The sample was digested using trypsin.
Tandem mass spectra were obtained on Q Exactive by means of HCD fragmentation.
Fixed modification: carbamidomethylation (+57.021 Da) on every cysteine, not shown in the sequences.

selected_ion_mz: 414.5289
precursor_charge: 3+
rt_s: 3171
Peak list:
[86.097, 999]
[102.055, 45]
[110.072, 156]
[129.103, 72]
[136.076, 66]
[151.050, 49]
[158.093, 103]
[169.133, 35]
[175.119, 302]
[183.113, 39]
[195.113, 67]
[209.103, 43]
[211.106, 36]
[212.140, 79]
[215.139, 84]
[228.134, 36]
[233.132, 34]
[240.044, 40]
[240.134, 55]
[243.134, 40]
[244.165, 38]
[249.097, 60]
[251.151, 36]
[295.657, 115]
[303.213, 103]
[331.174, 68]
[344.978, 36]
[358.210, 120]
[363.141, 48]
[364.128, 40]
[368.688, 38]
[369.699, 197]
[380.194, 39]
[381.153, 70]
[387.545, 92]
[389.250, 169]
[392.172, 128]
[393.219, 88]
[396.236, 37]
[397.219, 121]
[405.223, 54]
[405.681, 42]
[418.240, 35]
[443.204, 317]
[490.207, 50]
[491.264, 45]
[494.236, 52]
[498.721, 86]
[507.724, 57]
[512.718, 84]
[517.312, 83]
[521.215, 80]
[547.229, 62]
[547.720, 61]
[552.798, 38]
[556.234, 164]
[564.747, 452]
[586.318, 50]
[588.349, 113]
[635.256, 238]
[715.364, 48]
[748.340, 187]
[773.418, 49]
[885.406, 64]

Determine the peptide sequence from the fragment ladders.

In neutral form, the 3+ precursor at m/z 414.5289 has a mass of 1240.565 Da.

Reading from the C-terminal end, the y series starts at water plus a proton (19.018):
y1 175.119: +156.101 = R
y3 392.172: +217.053 = a gap that could be C(+57.02) + G
y4 521.215: +129.043 = E
y5 635.256: +114.041 = N
y6 748.340: +113.084 = L/I
y7 885.406: +137.066 = H
What remains between the final y ion and the whole peptide (MH+)? 356.17 = unidentified residues

b series, reading in from the N-terminus, initial value a proton (1.007):
b2 228.134: +227.127 = a gap that could be A + R, or L/I + N, or Q + V
b4 494.236: +266.102 = a gap that could be E + H

Between the cleavages of b 228.134 and y 885.406, by the precursor mass: 129.04 = E

Together the steps give <gap 227.127>EHLNE<gap 217.053>R, with each open stretch written as its mass. I and L are not distinguished.

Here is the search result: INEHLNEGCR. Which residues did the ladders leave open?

227.127 = IN (calculated 227.127)
217.053 = GC(+57.02) (calculated 217.052)
The whole peptide comes to 1240.562 Da, against 1240.565 measured.

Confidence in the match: 99%
Peaks accounted for: {"86.10": "imm(L/I)", "564.75": "y9(2+)", "443.20": "y7(2+)", "175.12": "y1", "635.26": "y5", "748.34": "y6", "556.23": "y9-NH3(2+)", "110.07": "imm(H)", "392.17": "y3", "158.09": "y1-NH3", "498.72": "y8-H2O(2+)", "521.22": "y4", "381.15": "int. NEH", "885.41": "y7", "507.72": "y8(2+)", "494.24": "b4", "363.14": "int. NEH-H2O", "102.06": "imm(E)", "380.19": "int. EHL", "211.11": "b2-NH3", "251.15": "int. HL", "228.13": "b2"}